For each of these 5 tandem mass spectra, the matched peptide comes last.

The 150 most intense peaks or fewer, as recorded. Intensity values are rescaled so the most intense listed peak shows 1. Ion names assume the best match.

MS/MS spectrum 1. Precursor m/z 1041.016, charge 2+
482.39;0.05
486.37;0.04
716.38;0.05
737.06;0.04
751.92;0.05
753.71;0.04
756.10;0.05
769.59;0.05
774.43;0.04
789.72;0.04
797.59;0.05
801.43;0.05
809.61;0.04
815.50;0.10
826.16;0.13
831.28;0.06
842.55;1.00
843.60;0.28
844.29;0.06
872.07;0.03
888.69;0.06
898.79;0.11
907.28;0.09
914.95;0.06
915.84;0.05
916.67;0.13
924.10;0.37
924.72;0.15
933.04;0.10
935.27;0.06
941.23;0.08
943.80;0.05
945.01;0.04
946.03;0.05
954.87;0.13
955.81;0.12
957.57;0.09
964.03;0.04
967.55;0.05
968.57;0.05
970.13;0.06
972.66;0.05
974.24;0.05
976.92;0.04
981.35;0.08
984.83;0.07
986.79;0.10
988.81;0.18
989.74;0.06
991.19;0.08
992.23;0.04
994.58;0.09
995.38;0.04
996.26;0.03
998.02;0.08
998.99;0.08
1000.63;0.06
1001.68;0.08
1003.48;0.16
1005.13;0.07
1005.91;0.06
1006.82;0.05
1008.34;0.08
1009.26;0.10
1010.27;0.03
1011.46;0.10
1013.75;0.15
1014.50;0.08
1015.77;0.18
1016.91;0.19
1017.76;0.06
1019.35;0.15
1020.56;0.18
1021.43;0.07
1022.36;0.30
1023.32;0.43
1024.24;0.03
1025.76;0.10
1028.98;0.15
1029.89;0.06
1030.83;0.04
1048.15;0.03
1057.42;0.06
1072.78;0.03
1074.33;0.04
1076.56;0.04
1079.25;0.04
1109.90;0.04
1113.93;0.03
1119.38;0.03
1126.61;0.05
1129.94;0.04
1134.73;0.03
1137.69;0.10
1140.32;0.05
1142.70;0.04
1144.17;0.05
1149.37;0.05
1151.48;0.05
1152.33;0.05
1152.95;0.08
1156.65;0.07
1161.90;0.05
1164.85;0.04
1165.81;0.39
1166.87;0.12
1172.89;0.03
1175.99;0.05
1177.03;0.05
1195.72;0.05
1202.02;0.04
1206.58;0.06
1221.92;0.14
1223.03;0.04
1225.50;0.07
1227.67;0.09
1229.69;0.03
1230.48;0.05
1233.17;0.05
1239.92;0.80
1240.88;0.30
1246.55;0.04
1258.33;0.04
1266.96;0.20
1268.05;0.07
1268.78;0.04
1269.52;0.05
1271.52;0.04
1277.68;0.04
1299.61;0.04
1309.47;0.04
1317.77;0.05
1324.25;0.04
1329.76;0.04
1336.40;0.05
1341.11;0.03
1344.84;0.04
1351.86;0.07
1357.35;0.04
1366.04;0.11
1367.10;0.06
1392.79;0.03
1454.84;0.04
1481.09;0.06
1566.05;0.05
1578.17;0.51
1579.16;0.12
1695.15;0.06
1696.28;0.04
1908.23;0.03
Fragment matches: 842.55 [y7] | 1165.81 [y10] | 1266.96 [y11] | 1366.04 [y12] | 1481.09 [y13] | 1578.17 [y14] | 924.10 [y17++] | 815.50 [b8] | 916.67 [b9] | 1013.75 [b10] | 1239.92 [b12] | 1566.05 [b15] | 1695.15 [b16] | 486.37 [b5-H2O] | 797.59 [b8-H2O] | 1221.92 [b12-H2O] | 888.69 [a9] | 843.60 [y7 isotope] | 1166.87 [y10 isotope] | 1223.03 [b12-H2O isotope] | 1240.88 [b12 isotope] | 1268.05 [y11 isotope] | 1367.10 [y12 isotope] | 1579.16 [y14 isotope] | 1696.28 [b16 isotope]
Candidate: M[Oxidation]SPATPDVTPIIPQTEPDR
P(correct): 99%
Mods: oxidation on M1; Molecular formula: C89H145N23O32S; Protein: Uncharacterized protein (SELMODRAFT_131954, D8T4T5); Location: 48-66; Species: Selaginella moellendorffii; Precursor neutral mass: 2080.017 Da

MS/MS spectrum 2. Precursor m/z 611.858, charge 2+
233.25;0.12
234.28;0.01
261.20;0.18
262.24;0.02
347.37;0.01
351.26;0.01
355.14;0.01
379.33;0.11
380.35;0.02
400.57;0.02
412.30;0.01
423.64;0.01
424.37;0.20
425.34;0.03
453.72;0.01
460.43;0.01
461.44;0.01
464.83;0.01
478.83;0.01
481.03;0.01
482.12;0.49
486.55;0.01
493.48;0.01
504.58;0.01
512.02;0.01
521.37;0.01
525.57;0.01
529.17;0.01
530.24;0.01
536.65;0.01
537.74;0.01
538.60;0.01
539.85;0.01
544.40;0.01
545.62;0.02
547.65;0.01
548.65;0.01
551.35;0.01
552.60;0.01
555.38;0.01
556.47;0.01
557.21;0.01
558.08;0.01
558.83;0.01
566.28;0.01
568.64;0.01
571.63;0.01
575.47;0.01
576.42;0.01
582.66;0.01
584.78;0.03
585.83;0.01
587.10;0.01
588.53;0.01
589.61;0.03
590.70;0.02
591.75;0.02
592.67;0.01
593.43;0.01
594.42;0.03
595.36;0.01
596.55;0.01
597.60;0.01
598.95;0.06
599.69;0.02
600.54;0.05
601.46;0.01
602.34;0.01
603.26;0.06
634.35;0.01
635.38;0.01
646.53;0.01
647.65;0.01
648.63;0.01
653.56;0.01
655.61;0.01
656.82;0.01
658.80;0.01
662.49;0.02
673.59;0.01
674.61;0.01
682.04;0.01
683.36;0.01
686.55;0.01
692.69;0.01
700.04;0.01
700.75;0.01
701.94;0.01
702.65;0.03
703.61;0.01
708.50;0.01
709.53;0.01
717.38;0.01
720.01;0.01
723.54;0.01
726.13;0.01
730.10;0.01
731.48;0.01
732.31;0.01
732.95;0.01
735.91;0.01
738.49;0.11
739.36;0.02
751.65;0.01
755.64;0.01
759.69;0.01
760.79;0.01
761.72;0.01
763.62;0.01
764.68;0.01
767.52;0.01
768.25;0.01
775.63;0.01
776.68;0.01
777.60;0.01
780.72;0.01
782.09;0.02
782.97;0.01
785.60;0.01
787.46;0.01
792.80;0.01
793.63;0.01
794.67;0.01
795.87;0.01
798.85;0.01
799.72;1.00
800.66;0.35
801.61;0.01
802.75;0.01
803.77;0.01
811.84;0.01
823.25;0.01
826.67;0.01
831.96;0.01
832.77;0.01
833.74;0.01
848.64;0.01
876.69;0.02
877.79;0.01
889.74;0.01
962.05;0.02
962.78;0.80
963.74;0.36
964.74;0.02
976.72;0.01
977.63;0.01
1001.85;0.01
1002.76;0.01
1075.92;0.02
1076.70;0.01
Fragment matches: 589.61 [y5] | 702.65 [y6] | 799.72 [y7] | 400.57 [y7++] | 962.78 [y8] | 482.12 [y8++] | 261.20 [b2] | 424.37 [b3] | 233.25 [a2] | 603.26 [precursor-H2O++] | 425.34 [b3 isotope] | 703.61 [y6 isotope] | 800.66 [y7 isotope]
Candidate: FLYPLELSIK
P(correct): 99%
Mods: none; Molecular formula: C61H95N11O15; Protein: formate--tetrahydrofolate ligase (SELMODRAFT_411965, D8RJL4); Location: 463-472; Species: Selaginella moellendorffii; Precursor neutral mass: 1221.701 Da

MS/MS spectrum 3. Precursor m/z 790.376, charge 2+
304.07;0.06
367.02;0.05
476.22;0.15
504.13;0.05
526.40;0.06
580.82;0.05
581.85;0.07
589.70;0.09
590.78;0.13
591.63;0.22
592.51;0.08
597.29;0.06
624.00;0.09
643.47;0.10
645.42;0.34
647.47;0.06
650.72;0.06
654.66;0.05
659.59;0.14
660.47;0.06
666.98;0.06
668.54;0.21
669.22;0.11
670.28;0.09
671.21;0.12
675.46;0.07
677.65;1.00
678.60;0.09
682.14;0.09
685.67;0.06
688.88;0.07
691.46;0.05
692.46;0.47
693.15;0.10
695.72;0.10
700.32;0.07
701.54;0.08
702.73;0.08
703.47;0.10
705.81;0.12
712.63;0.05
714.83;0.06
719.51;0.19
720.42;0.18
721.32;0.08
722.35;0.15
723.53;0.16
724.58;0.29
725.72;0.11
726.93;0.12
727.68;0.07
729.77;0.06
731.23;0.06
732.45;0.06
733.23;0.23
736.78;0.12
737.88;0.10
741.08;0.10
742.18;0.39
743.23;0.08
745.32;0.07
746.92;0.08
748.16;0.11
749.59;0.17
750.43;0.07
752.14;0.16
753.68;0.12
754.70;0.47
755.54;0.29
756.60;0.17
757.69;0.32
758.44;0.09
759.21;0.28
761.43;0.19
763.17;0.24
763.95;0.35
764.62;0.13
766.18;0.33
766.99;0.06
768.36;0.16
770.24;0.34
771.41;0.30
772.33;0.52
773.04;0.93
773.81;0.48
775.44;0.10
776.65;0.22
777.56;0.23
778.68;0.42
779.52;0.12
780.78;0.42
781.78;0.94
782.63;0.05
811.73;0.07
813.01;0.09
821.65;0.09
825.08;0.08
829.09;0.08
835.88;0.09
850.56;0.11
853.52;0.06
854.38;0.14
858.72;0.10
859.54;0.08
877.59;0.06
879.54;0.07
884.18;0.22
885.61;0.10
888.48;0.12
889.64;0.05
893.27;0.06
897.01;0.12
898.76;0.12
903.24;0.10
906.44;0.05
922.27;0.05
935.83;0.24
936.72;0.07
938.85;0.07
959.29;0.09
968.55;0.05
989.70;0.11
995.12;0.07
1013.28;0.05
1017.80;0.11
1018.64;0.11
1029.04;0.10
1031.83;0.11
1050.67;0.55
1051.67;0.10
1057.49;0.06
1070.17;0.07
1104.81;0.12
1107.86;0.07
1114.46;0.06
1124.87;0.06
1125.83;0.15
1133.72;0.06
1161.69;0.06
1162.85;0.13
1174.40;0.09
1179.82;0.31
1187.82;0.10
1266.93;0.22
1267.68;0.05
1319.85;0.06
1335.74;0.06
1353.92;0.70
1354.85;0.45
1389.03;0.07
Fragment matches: 591.63 [y5] | 692.46 [y6] | 821.65 [y7] | 1050.67 [y9] | 1179.82 [y10] | 1353.92 [y12] | 677.65 [y12++] | 645.42 [b6] | 888.48 [b8] | 989.70 [b9] | 1104.81 [b10] | 675.46 [y6-NH3] | 1161.69 [y10-H2O] | 1335.74 [y12-H2O] | 781.78 [precursor-H2O++] | 592.51 [y5 isotope] | 889.64 [b8 isotope] | 1051.67 [y9 isotope] | 1354.85 [y12 isotope]
Candidate: LISSEDNETDSTIR
P(correct): 99%
Mods: none; Molecular formula: C63H106N18O29; Precursor neutral mass: 1578.737 Da

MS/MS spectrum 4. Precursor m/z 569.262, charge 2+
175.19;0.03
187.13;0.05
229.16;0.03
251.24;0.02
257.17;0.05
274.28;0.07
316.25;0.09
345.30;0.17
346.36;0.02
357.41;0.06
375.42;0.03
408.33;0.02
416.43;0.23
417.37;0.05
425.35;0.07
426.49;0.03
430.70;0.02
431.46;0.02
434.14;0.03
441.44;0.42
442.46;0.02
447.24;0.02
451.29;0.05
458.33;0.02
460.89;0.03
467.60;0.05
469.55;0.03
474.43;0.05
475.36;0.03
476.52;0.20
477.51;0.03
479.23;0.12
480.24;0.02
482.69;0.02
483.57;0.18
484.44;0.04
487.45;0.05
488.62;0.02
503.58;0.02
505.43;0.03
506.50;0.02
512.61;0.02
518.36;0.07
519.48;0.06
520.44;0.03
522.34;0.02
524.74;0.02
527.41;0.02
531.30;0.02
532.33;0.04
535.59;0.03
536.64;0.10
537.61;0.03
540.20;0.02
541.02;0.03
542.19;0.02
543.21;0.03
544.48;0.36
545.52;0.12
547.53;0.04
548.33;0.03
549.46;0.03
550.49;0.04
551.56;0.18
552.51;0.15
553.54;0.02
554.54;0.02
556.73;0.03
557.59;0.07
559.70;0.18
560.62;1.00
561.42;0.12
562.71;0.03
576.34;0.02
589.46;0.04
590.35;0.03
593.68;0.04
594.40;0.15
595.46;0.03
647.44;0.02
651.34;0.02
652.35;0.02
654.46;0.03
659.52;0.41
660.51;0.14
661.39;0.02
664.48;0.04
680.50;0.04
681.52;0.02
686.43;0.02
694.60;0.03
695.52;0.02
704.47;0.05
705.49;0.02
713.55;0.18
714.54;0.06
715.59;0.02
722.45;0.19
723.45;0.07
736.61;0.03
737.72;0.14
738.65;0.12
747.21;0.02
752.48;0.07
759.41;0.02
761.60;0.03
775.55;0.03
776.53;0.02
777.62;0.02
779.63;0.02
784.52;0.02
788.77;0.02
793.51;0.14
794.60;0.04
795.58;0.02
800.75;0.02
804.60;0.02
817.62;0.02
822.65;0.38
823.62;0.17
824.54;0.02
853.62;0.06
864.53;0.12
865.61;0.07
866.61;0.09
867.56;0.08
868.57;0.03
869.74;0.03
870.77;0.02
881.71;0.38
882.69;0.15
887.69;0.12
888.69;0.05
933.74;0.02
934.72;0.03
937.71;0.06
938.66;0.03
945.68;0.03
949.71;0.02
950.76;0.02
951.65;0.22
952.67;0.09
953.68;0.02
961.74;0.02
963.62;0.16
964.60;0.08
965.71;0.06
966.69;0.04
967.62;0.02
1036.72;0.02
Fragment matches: 274.28 [y2] | 345.30 [y3] | 416.43 [y4] | 487.45 [y5] | 544.48 [y6] | 659.52 [y7] | 822.65 [y8] | 951.65 [y9] | 476.52 [y9++] | 316.25 [b3] | 479.23 [b4] | 594.40 [b5] | 651.34 [b6] | 722.45 [b7] | 793.51 [b8] | 864.53 [b9] | 963.62 [b10] | 576.34 [b5-H2O] | 704.47 [b7-H2O] | 775.55 [b8-H2O] | 560.62 [precursor-H2O++] | 417.37 [y4 isotope] | 480.24 [b4 isotope] | 488.62 [y5 isotope] | 545.52 [y6 isotope] | 595.46 [b5 isotope] | 660.51 [y7 isotope] | 705.49 [b7-H2O isotope] | 723.45 [b7 isotope] | 776.53 [b8-H2O isotope] | 794.60 [b8 isotope] | 823.62 [y8 isotope] | 865.61 [b9 isotope] | 952.67 [y9 isotope] | 964.60 [b10 isotope]
Candidate: GEEYDGAAAVR
P(correct): 99%
Mods: none; Molecular formula: C47H72N14O19; Precursor neutral mass: 1136.509 Da

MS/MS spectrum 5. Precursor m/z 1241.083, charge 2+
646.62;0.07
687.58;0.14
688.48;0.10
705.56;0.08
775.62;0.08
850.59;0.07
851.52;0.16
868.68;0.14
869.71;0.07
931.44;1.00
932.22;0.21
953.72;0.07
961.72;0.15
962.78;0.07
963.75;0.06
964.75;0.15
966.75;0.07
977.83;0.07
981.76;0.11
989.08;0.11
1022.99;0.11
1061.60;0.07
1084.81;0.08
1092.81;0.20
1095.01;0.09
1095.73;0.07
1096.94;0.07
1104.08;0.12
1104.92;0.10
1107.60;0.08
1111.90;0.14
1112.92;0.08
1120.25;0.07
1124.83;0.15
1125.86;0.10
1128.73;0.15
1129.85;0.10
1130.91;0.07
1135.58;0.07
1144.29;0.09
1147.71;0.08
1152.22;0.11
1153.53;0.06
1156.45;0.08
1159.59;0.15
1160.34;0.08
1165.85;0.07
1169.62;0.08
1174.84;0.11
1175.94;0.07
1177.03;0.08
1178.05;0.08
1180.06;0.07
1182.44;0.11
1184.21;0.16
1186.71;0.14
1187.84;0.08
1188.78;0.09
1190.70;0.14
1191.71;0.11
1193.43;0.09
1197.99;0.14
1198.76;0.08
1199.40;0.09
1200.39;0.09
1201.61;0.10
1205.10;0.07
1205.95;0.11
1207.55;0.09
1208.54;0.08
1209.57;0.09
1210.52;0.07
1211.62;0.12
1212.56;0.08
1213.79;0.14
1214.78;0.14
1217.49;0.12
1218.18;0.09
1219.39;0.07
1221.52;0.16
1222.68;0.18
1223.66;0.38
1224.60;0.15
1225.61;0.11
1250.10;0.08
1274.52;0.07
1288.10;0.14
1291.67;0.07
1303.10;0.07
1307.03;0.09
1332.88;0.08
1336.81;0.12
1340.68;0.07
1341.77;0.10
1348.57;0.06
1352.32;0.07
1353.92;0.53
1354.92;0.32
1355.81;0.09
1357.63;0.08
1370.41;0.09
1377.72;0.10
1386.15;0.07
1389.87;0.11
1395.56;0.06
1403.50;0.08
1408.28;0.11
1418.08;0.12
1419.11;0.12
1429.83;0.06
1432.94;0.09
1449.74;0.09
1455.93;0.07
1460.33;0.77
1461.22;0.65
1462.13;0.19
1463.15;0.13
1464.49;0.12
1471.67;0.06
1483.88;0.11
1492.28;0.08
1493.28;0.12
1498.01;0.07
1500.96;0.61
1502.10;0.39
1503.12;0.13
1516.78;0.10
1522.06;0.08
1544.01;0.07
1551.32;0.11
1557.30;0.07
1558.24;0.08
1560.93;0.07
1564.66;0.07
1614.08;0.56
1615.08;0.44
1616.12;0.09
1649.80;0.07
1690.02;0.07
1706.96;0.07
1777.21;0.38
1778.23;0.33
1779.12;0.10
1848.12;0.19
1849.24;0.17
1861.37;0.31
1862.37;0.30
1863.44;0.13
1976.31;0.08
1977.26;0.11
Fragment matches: 646.62 [y6] | 775.62 [y7] | 961.72 [y8] | 1124.83 [y9] | 1353.92 [y11] | 1500.96 [y12] | 1614.08 [y13] | 1777.21 [y14] | 1848.12 [y15] | 1976.31 [y16] | 705.56 [b6] | 868.68 [b7] | 981.76 [b8] | 1128.73 [b9] | 1706.96 [b13] | 1336.81 [y11-NH3] | 1483.88 [y12-NH3] | 687.58 [b6-H2O] | 850.59 [b7-H2O] | 851.52 [b7-NH3] | 964.75 [b8-NH3] | 1690.02 [b13-NH3] | 953.72 [a8] | 869.71 [b7 isotope] | 962.78 [y8 isotope] | 1125.86 [y9 isotope] | 1129.85 [b9 isotope] | 1354.92 [y11 isotope] | 1502.10 [y12 isotope] | 1615.08 [y13 isotope] | 1778.23 [y14 isotope] | 1849.24 [y15 isotope] | 1977.26 [y16 isotope]
Candidate: EYNVQAYLFNDYWEDIGTIK
P(correct): 90%
Mods: none; Molecular formula: C116H161N25O36; Precursor neutral mass: 2480.151 Da

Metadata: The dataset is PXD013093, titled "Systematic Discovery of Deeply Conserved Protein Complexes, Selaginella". The sample was sourced from Selaginella moellendorffii. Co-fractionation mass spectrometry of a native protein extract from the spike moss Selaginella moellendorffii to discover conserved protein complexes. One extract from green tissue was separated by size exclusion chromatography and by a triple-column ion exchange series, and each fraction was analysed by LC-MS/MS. Proteolysis: trypsin. Instrument | Orbitrap Fusion Lumos. Expect fragment mass errors of up to 0.5 m/z.